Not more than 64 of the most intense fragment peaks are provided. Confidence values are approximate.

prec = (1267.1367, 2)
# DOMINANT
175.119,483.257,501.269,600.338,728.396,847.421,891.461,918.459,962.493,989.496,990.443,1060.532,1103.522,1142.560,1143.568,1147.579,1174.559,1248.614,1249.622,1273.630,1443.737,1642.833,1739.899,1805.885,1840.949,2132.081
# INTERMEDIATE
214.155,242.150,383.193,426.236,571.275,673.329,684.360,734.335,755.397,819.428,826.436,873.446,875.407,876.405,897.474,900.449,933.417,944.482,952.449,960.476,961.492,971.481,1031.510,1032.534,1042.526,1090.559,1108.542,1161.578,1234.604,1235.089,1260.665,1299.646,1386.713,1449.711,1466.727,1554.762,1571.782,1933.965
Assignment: none found
Precursor neutral mass: 2532.259 Da

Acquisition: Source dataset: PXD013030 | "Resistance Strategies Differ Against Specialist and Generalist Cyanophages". Sample details: organism: Synechococcus; treatment: cyanophage infection. Digestion was done with trypsin. Instrument: Q Exactive; fragmentation: HCD.